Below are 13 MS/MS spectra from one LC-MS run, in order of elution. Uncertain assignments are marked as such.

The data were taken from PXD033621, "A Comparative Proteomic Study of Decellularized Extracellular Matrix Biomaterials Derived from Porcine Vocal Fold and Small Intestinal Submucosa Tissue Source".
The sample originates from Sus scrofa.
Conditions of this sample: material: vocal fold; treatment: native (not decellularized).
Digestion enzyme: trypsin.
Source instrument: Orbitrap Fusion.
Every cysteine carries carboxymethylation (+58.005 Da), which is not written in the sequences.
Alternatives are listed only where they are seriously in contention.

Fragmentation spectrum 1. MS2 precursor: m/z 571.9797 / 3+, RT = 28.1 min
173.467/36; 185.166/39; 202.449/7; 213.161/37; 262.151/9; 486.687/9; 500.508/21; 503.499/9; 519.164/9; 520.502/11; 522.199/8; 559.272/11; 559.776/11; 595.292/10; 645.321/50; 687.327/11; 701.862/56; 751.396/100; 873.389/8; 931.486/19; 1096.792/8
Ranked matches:
- LVVITAGARQQEGESR: highly likely, 90%
PTMs: none | Elemental formula: C71H124N24O25 | Intensity explained: 65%
Fragment annotation:
173.467/36 [unassigned]; 185.166/39 [a2+]; 202.449/7 [unassigned]; 213.161/37 [b2+]; 262.151/9 [y2+]; 486.687/9 [unassigned]; 500.508/21 [unassigned]; 503.499/9 [unassigned]; 519.164/9 [unassigned]; 520.502/11 [unassigned]; 522.199/8 [unassigned]; 559.272/11 [y10++]; 559.776/11 [y10++ 13C]; 595.292/10 [unassigned]; 645.321/50 [y12++]; 687.327/11 [unassigned]; 701.862/56 [y13++]; 751.396/100 [y14++]; 873.389/8 [unassigned]; 931.486/19 [unassigned]; 1096.792/8 [unassigned]

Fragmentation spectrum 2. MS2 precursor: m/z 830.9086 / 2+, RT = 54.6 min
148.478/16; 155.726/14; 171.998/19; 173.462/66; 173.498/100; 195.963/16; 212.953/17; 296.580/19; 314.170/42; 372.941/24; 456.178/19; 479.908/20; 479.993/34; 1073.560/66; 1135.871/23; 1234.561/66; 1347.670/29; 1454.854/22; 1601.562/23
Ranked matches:
- DVVICPDASLEDAKK: about even, 60%
- other: about even, 40%
Fragment annotation:
148.478/16 [unassigned]; 155.726/14 [unassigned]; 171.998/19 [unassigned]; 173.462/66 [unassigned]; 173.498/100 [unassigned]; 195.963/16 [unassigned]; 212.953/17 [unassigned]; 296.580/19 [unassigned]; 314.170/42 [b3+]; 372.941/24 [unassigned]; 456.178/19 [unassigned]; 479.908/20 [unassigned]; 479.993/34 [unassigned]; 1073.560/66 [y10+]; 1135.871/23 [unassigned]; 1234.561/66 [y11+]; 1347.670/29 [y12+]; 1454.854/22 [unassigned]; 1601.562/23 [unassigned]

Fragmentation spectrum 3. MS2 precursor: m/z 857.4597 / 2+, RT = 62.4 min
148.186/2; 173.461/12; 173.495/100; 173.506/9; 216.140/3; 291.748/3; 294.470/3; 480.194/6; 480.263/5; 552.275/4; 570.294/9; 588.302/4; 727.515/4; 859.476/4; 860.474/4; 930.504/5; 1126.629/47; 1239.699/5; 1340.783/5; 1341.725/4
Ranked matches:
- TGSGATLPVAGADVQTLR: about even, 60%
- other: about even, 40%
Fragment annotation:
148.186/2 [unassigned]; 173.461/12 [unassigned]; 173.495/100 [unassigned]; 173.506/9 [unassigned]; 216.140/3 [unassigned]; 291.748/3 [unassigned]; 294.470/3 [unassigned]; 480.194/6 [unassigned]; 480.263/5 [unassigned]; 552.275/4 [unassigned]; 570.294/9 [b7-H2O+]; 588.302/4 [b7+]; 727.515/4 [unassigned]; 859.476/4 [y8+]; 860.474/4 [y8+ 13C]; 930.504/5 [y9+]; 1126.629/47 [y11+]; 1239.699/5 [unassigned]; 1340.783/5 [unassigned]; 1341.725/4 [unassigned]

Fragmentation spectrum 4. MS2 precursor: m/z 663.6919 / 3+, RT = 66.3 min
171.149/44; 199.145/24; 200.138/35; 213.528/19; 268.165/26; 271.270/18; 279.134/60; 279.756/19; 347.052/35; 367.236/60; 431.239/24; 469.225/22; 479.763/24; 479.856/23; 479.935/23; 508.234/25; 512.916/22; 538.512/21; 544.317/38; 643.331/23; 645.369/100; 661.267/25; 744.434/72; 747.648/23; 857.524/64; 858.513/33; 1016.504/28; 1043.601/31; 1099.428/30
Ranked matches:
- VVSSSGTQEASVLVTIQQR: highly likely, 90%
PTMs: none | Elemental formula: C83H145N25O31 | Intensity explained: 43%
Fragment annotation:
171.149/44 [a2+]; 199.145/24 [b2+]; 200.138/35 [unassigned]; 213.528/19 [unassigned]; 268.165/26 [b3-H2O+]; 271.270/18 [unassigned]; 279.134/60 [unassigned]; 279.756/19 [unassigned]; 347.052/35 [unassigned]; 367.236/60 [unassigned]; 431.239/24 [y3+]; 469.225/22 [unassigned]; 479.763/24 [unassigned]; 479.856/23 [unassigned]; 479.935/23 [unassigned]; 508.234/25 [unassigned]; 512.916/22 [unassigned]; 538.512/21 [unassigned]; 544.317/38 [y4+]; 643.331/23 [unassigned]; 645.369/100 [y5+]; 661.267/25 [unassigned]; 744.434/72 [y6+]; 747.648/23 [unassigned]; 857.524/64 [y7+]; 858.513/33 [unassigned]; 1016.504/28 [unassigned]; 1043.601/31 [y9+]; 1099.428/30 [unassigned]

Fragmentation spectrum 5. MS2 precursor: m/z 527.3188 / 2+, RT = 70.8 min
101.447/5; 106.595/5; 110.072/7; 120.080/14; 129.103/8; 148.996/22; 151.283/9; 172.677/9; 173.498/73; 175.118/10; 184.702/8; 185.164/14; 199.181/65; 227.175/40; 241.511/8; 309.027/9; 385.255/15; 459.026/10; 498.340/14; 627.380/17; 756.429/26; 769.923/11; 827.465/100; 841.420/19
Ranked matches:
- LLAEELPLR: almost certain, 99%
PTMs: none | Elemental formula: C48H84N12O14 | Intensity explained: 55%
Fragment annotation:
101.447/5 [unassigned]; 106.595/5 [unassigned]; 110.072/7 [unassigned]; 120.080/14 [unassigned]; 129.103/8 [unassigned]; 148.996/22 [unassigned]; 151.283/9 [unassigned]; 172.677/9 [unassigned]; 173.498/73 [unassigned]; 175.118/10 [y1+]; 184.702/8 [unassigned]; 185.164/14 [unassigned]; 199.181/65 [a2+]; 227.175/40 [b2+]; 241.511/8 [unassigned]; 309.027/9 [unassigned]; 385.255/15 [y3+]; 459.026/10 [unassigned]; 498.340/14 [y4+]; 627.380/17 [y5+]; 756.429/26 [y6+]; 769.923/11 [unassigned]; 827.465/100 [y7+]; 841.420/19 [unassigned]

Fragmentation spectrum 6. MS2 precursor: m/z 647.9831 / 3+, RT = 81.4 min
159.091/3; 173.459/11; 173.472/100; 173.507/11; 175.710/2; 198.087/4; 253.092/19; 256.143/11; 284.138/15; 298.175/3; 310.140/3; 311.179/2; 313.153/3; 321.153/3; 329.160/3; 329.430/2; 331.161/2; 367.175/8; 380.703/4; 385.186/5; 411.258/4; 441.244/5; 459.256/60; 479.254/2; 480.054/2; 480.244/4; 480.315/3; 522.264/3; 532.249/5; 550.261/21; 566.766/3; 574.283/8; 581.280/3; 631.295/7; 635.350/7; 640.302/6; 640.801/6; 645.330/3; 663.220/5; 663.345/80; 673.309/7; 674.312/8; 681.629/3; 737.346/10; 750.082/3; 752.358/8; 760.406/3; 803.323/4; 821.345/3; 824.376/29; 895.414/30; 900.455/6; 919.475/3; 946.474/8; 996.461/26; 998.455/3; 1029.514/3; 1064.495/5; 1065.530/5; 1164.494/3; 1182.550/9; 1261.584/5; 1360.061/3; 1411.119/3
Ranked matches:
- HDPSLLPWTASYDPGSAK: almost certain, 99%
PTMs: none | Elemental formula: C88H128N22O28 | Intensity explained: 63%
Fragment annotation:
159.091/3 [imm(W)]; 173.459/11 [unassigned]; 173.472/100 [unassigned]; 173.507/11 [unassigned]; 175.710/2 [unassigned]; 198.087/4 [unassigned]; 253.092/19 [b2+]; 256.143/11 [internal-PW-CO]; 284.138/15 [internal-PW]; 298.175/3 [internal-PSL]; 310.140/3 [unassigned]; 311.179/2 [unassigned]; 313.153/3 [unassigned]; 321.153/3 [unassigned]; 329.160/3 [unassigned]; 329.430/2 [unassigned]; 331.161/2 [unassigned]; 367.175/8 [internal-PWT-H2O]; 380.703/4 [b7++]; 385.186/5 [internal-PWT]; 411.258/4 [internal-PSLL]; 441.244/5 [y5-H2O+]; 459.256/60 [y5+]; 479.254/2 [unassigned]; 480.054/2 [unassigned]; 480.244/4 [unassigned]; 480.315/3 [unassigned]; 522.264/3 [a5+]; 532.249/5 [b5-H2O+]; 550.261/21 [b5+]; 566.766/3 [unassigned]; 574.283/8 [y6+]; 581.280/3 [unassigned]; 631.295/7 [y12-H2O++]; 635.350/7 [a6+]; 640.302/6 [y12++]; 640.801/6 [y12++ 13C]; 645.330/3 [b6-H2O+]; 663.220/5 [unassigned]; 663.345/80 [b6+]; 673.309/7 [unassigned]; 674.312/8 [unassigned]; 681.629/3 [unassigned]; 737.346/10 [y7+]; 750.082/3 [unassigned]; 752.358/8 [unassigned]; 760.406/3 [unassigned]; 803.323/4 [unassigned]; 821.345/3 [unassigned]; 824.376/29 [y8+]; 895.414/30 [y9+]; 900.455/6 [unassigned]; 919.475/3 [unassigned]; 946.474/8 [b8+]; 996.461/26 [y10+]; 998.455/3 [unassigned]; 1029.514/3 [b9-H2O+]; 1064.495/5 [unassigned]; 1065.530/5 [unassigned]; 1164.494/3 [unassigned]; 1182.550/9 [y11+]; 1261.584/5 [y12-H2O+]; 1360.061/3 [unassigned]; 1411.119/3 [unassigned]

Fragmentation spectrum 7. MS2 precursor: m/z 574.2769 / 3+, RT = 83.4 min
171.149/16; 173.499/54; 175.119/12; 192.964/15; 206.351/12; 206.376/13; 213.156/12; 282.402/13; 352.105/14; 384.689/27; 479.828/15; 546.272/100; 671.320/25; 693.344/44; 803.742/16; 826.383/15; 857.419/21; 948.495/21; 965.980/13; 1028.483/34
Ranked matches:
- AGHYIEPPYFPLCR: highly likely, 90%
PTMs: only the fixed ones | Elemental formula: C81H113N19O21S | Intensity explained: 49%
Fragment annotation:
171.149/16 [unassigned]; 173.499/54 [unassigned]; 175.119/12 [y1+]; 192.964/15 [unassigned]; 206.351/12 [unassigned]; 206.376/13 [unassigned]; 213.156/12 [unassigned]; 282.402/13 [unassigned]; 352.105/14 [unassigned]; 384.689/27 [b7++]; 479.828/15 [unassigned]; 546.272/100 [y4+]; 671.320/25 [b6+]; 693.344/44 [y5+]; 803.742/16 [unassigned]; 826.383/15 [unassigned]; 857.419/21 [unassigned]; 948.495/21 [unassigned]; 965.980/13 [unassigned]; 1028.483/34 [b9+]

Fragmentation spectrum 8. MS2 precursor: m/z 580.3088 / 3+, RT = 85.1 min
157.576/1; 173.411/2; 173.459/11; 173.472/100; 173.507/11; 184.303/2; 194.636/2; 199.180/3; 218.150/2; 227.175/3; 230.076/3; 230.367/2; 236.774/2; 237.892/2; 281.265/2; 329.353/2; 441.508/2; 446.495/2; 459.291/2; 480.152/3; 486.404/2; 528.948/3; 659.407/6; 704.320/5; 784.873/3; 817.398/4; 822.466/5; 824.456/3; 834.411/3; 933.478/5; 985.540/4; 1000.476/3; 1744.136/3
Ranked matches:
- GQNVQQVYYSIGALAK: highly likely, 90%
PTMs: none | Elemental formula: C78H123N21O24 | Intensity explained: 9%
Fragment annotation:
157.576/1 [unassigned]; 173.411/2 [unassigned]; 173.459/11 [unassigned]; 173.472/100 [unassigned]; 173.507/11 [unassigned]; 184.303/2 [unassigned]; 194.636/2 [unassigned]; 199.180/3 [unassigned]; 218.150/2 [y2+]; 227.175/3 [unassigned]; 230.076/3 [unassigned]; 230.367/2 [unassigned]; 236.774/2 [unassigned]; 237.892/2 [unassigned]; 281.265/2 [unassigned]; 329.353/2 [unassigned]; 441.508/2 [unassigned]; 446.495/2 [unassigned]; 459.291/2 [y5+]; 480.152/3 [unassigned]; 486.404/2 [unassigned]; 528.948/3 [unassigned]; 659.407/6 [y7+]; 704.320/5 [unassigned]; 784.873/3 [unassigned]; 817.398/4 [unassigned]; 822.466/5 [y8+]; 824.456/3 [unassigned]; 834.411/3 [unassigned]; 933.478/5 [unassigned]; 985.540/4 [y9+]; 1000.476/3 [unassigned]; 1744.136/3 [unassigned]

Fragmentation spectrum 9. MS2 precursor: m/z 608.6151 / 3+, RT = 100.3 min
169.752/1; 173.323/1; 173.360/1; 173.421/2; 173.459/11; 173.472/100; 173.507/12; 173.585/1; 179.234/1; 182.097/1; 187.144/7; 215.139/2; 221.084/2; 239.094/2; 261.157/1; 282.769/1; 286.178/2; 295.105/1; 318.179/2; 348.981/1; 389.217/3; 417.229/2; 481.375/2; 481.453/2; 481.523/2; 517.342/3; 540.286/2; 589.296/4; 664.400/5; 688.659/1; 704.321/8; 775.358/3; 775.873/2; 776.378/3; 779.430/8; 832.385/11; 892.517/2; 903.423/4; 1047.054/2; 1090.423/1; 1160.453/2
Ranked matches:
- SGDGQDDAGELDFSGLLK: highly likely, 90%
PTMs: none | Elemental formula: C76H118N20O32 | Intensity explained: 12%
Fragment annotation:
169.752/1 [unassigned]; 173.323/1 [unassigned]; 173.360/1 [unassigned]; 173.421/2 [unassigned]; 173.459/11 [unassigned]; 173.472/100 [unassigned]; 173.507/12 [unassigned]; 173.585/1 [unassigned]; 179.234/1 [unassigned]; 182.097/1 [unassigned]; 187.144/7 [y3++]; 215.139/2 [unassigned]; 221.084/2 [unassigned]; 239.094/2 [unassigned]; 261.157/1 [unassigned]; 282.769/1 [unassigned]; 286.178/2 [unassigned]; 295.105/1 [unassigned]; 318.179/2 [unassigned]; 348.981/1 [unassigned]; 389.217/3 [unassigned]; 417.229/2 [unassigned]; 481.375/2 [unassigned]; 481.453/2 [unassigned]; 481.523/2 [unassigned]; 517.342/3 [y5+]; 540.286/2 [unassigned]; 589.296/4 [unassigned]; 664.400/5 [y6+]; 688.659/1 [unassigned]; 704.321/8 [unassigned]; 775.358/3 [unassigned]; 775.873/2 [unassigned]; 776.378/3 [unassigned]; 779.430/8 [y7+]; 832.385/11 [unassigned]; 892.517/2 [y8+]; 903.423/4 [unassigned]; 1047.054/2 [unassigned]; 1090.423/1 [unassigned]; 1160.453/2 [b12+]
Likely co-fragmented peptide: TLAFLFTGAAGADAEAGGGK [z=3] - b2+ (215.139), y3+ (261.157), b3+ (286.178), y4+ (318.179), y5+ (389.217), y7+ (589.296), y8+ (704.321), y9+ (775.358), y10+ (832.385), y11+ (903.423)

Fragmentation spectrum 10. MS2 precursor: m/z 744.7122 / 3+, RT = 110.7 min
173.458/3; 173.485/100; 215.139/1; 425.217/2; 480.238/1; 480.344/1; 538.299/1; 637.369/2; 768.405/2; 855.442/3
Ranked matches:
- ELASLGKDDFTSLSMVLYSR: highly likely, 90%
PTMs: none | Elemental formula: C98H158N24O33S | Intensity explained: 10%
Fragment annotation:
173.458/3 [unassigned]; 173.485/100 [unassigned]; 215.139/1 [a2+]; 425.217/2 [y3+]; 480.238/1 [unassigned]; 480.344/1 [unassigned]; 538.299/1 [y4+]; 637.369/2 [y5+]; 768.405/2 [y6+]; 855.442/3 [y7+]

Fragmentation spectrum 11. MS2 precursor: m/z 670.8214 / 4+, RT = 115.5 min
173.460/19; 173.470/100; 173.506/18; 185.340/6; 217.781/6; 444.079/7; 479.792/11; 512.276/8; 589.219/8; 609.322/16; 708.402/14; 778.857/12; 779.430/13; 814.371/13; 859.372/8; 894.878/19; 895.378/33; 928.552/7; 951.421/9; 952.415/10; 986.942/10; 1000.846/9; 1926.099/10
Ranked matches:
- VENMDFQSPQLPVTCGPAEGVLYK: about even, 60%
- other: about even, 40%
Fragment annotation:
173.460/19 [unassigned]; 173.470/100 [unassigned]; 173.506/18 [unassigned]; 185.340/6 [unassigned]; 217.781/6 [unassigned]; 444.079/7 [unassigned]; 479.792/11 [unassigned]; 512.276/8 [unassigned]; 589.219/8 [b5+]; 609.322/16 [unassigned]; 708.402/14 [y6+]; 778.857/12 [unassigned]; 779.430/13 [y7+]; 814.371/13 [unassigned]; 859.372/8 [unassigned]; 894.878/19 [unassigned]; 895.378/33 [unassigned]; 928.552/7 [unassigned]; 951.421/9 [unassigned]; 952.415/10 [unassigned]; 986.942/10 [unassigned]; 1000.846/9 [unassigned]; 1926.099/10 [unassigned]

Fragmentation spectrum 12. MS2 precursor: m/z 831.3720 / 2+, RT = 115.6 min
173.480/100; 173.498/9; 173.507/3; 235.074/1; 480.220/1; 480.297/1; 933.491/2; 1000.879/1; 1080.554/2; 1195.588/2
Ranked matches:
- TCGFDFTGALEDISK: about even, 60%
- other: about even, 40%
Fragment annotation:
173.480/100 [unassigned]; 173.498/9 [unassigned]; 173.507/3 [unassigned]; 235.074/1 [a2+]; 480.220/1 [unassigned]; 480.297/1 [unassigned]; 933.491/2 [y9+]; 1000.879/1 [unassigned]; 1080.554/2 [y10+]; 1195.588/2 [y11+]

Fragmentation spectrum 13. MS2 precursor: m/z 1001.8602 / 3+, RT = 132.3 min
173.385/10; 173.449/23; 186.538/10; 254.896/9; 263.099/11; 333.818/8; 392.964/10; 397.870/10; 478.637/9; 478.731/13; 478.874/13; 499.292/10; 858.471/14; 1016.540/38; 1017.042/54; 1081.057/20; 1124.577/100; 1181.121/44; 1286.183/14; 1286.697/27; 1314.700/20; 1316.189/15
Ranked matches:
- FDLGPLLSEPLVLYNQNLSNRPSFNR: highly likely, 90%
PTMs: none | Elemental formula: C136H211N37O40 | Intensity explained: 62%
Fragment annotation:
173.385/10 [unassigned]; 173.449/23 [unassigned]; 186.538/10 [unassigned]; 254.896/9 [unassigned]; 263.099/11 [b2+]; 333.818/8 [unassigned]; 392.964/10 [unassigned]; 397.870/10 [unassigned]; 478.637/9 [unassigned]; 478.731/13 [unassigned]; 478.874/13 [unassigned]; 499.292/10 [unassigned]; 858.471/14 [unassigned]; 1016.540/38 [y17++]; 1017.042/54 [y17++ 13C]; 1081.057/20 [y18++]; 1124.577/100 [y19++]; 1181.121/44 [y20++]; 1286.183/14 [y22++]; 1286.697/27 [unassigned]; 1314.700/20 [y23++]; 1316.189/15 [unassigned]